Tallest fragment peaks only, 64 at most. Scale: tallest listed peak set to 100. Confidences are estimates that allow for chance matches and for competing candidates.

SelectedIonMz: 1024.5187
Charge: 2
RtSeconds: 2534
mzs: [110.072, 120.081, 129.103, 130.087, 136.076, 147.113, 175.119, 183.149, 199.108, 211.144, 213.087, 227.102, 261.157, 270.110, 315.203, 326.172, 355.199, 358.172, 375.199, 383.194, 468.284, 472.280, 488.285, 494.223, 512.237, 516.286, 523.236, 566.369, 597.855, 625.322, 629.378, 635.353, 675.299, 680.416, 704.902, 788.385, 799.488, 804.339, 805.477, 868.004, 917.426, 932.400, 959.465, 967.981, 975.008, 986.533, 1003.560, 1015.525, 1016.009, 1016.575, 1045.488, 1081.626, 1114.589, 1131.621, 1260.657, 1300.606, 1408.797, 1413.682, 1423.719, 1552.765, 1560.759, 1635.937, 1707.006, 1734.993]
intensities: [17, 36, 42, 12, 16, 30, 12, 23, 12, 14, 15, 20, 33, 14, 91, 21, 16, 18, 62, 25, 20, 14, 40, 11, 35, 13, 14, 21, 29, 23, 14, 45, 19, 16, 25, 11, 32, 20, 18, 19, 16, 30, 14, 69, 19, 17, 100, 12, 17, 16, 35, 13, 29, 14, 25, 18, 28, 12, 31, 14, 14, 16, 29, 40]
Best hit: LPN[Deamidated]GLEYEQPTGLFINNK
Probability: 99%
Intensity explained: 63% | Bond coverage: 15 of 17 | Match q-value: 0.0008 | Protein: Potassium-activated aldehyde dehydrogenase, mitochondrial (ALD4, P46367) | Position in protein: 35-52 | Protein's organism: Saccharomyces cerevisiae | Observed mass: 2047.023 Da | Residues the ladder does not order: P10-G12
Peak labels: 1003.560 y9, 967.981 y17²⁺, 375.199 y3, 635.353 y5, 129.103 y1-H2O, 488.285 y4, 120.081 imm(F), 1045.488 b9, 512.237 int(PN[Deamidated]GLE), 261.157 y2, 1423.719 y12, 147.113 y1, 1114.589 y10-NH3, 383.194 b4, 1260.657 y11, 183.149 a2, 625.322 b6, 326.172 b3, 675.299 int(PN[Deamidated]GLEY), 1300.606 b12, 358.172 y3-NH3, 1016.009 p-NH3²⁺, 986.533 y9-NH3, 917.426 b8, 355.199 a4, 136.076 imm(Y), 213.087 int(PN[Deamidated]), 1552.765 y13, 959.465 y17-NH3²⁺, 1560.759 b14, 211.144 b2, 1131.621 y10, 270.110 int(PN[Deamidated]G), 516.286 int(PTGLF), 130.087 y1-NH3, 1015.525 p-H2O²⁺, 199.108 int(PT), 1413.682 b13, 788.385 b7

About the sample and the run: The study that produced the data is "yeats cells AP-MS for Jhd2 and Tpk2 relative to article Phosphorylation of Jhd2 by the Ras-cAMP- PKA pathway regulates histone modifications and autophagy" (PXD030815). The specimen is from Saccharomyces cerevisiae. The sample: material: affinity-purified protein complexes from cell lysate; medium: YPD rich medium; time: grown to OD600 1.0; extract: anti-FLAG or IgG bead affinity purification, on-bead trypsin digest. Proteolysis was carried out with trypsin. Spectra were recorded on Q Exactive HF using HCD fragmentation.